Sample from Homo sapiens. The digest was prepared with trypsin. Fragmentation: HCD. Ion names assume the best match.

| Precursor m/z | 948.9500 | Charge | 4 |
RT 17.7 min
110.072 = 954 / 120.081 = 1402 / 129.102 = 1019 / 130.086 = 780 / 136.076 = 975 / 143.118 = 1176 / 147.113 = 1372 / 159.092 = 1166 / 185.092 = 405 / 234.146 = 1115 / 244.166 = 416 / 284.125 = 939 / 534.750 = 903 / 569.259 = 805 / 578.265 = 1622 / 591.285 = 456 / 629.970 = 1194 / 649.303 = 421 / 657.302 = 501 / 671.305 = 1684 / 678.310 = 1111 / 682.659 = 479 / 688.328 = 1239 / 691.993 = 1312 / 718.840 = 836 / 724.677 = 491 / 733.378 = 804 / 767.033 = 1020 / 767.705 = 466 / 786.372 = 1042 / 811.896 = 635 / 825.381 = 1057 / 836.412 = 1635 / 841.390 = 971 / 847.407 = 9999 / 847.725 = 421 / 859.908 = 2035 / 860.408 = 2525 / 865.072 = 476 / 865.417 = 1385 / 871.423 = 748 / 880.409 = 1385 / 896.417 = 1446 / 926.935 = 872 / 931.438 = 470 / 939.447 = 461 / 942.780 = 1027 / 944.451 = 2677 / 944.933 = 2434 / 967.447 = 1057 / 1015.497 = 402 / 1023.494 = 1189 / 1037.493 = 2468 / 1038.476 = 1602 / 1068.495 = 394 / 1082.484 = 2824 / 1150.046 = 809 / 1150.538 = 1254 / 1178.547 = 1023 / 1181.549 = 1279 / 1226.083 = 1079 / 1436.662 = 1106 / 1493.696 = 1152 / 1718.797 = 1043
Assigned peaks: y1 +K (147.113), y4 +WEE (591.285), y5 +S (678.310), y6 +F (825.381), y7 +A (896.417), y8 +A (967.447), y9 +D (1082.484), y10 +V (1181.549), y13 +PSA (1436.662), y13++ (718.840), y14 +G (1493.696), y16 +PQ (1718.797), y16++ (859.908), y22++ (1226.083), b6 (688.328), b8 +GW (931.438), b9 +H (1068.495), b9++ (534.750), b10++ +S (578.265), b11++ +W (671.305), b14++ +PIA (811.896), b16++ +HQ (944.451), b16+++ (629.970), b17++ +W (1037.493), b17+++ (691.993), b19++ +PQ (1150.046), b19+++ (767.033), b20++ +G (1178.547), b22+++ +PS (847.407), y1-H2O (129.102), y1-NH3 (130.086), b10-H2O++ (569.259), b15-H2O++ (871.423), internal PS (185.092), internal PIAHQW (733.378), immonium H (110.072), immonium F (120.081), immonium W (159.092), y16++ isotope (860.408), b19++ isotope (1150.538)
Rank 1: LDTSRDGWHSWPIAHQWPQGPSAVDAAFSWEEK picked at isotope +1
Confidence: good, 90%
Elemental formula: C173H239N47O51
Explained intensity: 72%
Cleavages seen: 19 of 32
Protein: Hemopexin (HPX, P02790)
Precursor neutral mass: 3791.771 Da (M+1 peak)
Order not shown by the fragments: L1-D6, G7-W8, P12-A14, H15-Q16, P18-Q19, P21-S22, W30-E32